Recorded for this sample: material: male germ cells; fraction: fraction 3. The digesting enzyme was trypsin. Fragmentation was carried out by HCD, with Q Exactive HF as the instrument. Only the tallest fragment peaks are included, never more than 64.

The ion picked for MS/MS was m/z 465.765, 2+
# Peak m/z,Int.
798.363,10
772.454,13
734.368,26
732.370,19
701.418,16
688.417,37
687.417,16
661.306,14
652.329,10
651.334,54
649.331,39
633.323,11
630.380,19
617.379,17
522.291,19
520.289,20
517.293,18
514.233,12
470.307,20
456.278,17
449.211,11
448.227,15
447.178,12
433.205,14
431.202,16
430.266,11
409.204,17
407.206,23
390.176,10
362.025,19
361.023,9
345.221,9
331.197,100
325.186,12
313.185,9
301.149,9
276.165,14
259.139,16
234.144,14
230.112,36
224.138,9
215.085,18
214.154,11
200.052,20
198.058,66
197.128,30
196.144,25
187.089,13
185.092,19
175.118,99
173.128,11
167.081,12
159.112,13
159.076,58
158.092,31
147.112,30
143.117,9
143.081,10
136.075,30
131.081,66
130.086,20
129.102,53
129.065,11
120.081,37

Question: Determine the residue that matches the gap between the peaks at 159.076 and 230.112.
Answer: Gap 71.036: alanine (A), residue mass 71.037.

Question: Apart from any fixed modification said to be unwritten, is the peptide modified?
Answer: Negative.

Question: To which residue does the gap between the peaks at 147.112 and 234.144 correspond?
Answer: The gap is 87.032, which matches serine (S), residue mass 87.032.

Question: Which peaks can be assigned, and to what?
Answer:
ion	m/z
y3	331.197
a2	131.081
b2	159.076
y1-H2O	129.102
b3	230.112
y1	147.112
y1-NH3	130.086
y6	630.380
y5	517.293
y7	701.418
y2	234.144
y8	772.454
y4	430.266
y3-H2O	313.185
b4	301.149

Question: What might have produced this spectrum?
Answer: SAAALSVPSK
Confidence: 99%